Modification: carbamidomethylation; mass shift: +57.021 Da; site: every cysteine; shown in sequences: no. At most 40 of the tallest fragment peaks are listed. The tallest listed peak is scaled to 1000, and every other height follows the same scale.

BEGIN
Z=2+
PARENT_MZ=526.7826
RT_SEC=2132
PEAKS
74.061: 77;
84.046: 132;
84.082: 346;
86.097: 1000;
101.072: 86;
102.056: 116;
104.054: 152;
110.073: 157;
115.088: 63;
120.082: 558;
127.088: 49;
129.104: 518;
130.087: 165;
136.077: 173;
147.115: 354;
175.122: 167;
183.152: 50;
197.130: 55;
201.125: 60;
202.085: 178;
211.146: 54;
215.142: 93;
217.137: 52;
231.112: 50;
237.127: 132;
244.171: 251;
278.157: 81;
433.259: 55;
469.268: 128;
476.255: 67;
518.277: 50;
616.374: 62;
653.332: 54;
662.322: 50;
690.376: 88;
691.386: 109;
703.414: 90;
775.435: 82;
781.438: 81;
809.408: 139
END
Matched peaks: y1 +K = 147.115, y2 +M = 278.157, y6 = 781.438, y8²⁺ +GV = 469.268, b6 = 662.322, y1-H2O = 129.104, y1-NH3 = 130.087, imm. K-NH3 = 84.082, imm. L/I = 86.097, imm. M = 104.054, imm. F = 120.082
Best hit: DGVKDFLMK [99%]
Formula: C47H77N11O14S
Theoretical neutral mass: 1051.5372 Da
Precursor error: +12.7 ppm
Explained intensity: 55%
Cleavages seen: 5 of 8
Protein match: Utrophin (UTRN, P46939)
Residues: 1033-1041
Neutral mass: 1051.551 Da
Peptide ends: one end was not made by the enzyme
Stretches of unproven order: G2-V3, K4-F6

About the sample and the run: Taxonomy: Homo sapiens. Sample details: strain: HK-2; material: cells. The digest was prepared with trypsin. MS/MS on Q Exactive, fragmentation by HCD.